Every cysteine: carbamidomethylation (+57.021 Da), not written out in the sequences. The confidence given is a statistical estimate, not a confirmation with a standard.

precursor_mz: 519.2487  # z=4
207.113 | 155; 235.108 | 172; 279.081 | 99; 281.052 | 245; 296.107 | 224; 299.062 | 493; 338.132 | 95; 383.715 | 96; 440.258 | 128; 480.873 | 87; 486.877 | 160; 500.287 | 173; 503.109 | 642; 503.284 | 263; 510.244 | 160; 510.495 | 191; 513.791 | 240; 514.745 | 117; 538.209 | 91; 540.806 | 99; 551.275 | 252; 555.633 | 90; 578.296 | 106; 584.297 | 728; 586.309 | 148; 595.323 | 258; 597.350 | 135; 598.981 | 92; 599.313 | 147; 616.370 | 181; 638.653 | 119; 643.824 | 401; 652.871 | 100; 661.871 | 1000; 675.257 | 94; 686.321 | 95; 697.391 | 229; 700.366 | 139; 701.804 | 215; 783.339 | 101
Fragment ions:
296.107  a_2
338.132  b_5++
486.877  b_12+++
500.287  y_9++
503.284  y_5
514.745  parent-H2O++++
538.209  b_9++
551.275  y_15+++
584.297  y_16+++
586.309  y_11++
616.370  y_6
638.653  y_17+++
643.824  y_12++
675.257  b_5
700.366  y_13++
Suggested sequence: CYVDHLDGDVFHITAPSK (confidence 99%)
Molecular formula: C92H136N24O29S
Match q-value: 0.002
Protein match: Versican core protein (Vcan, Q62059)
Location: 243-260
Measured neutral mass: 2072.966 Da

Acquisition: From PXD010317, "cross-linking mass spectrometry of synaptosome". This sample is of Mus musculus origin. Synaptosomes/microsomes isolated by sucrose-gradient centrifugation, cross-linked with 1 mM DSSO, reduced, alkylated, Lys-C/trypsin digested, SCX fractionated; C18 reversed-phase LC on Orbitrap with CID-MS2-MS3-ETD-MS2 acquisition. Recorded for this sample: run type: fraction series; strain: C57BL/6; material: cerebellum; extract: synaptosome fraction; treatment: DSSO cross-linking; fraction: SCX fraction 18. The proteins underwent trypsin digestion. The fragmentation method was CID, and the measurements were made on LTQ Orbitrap Elite.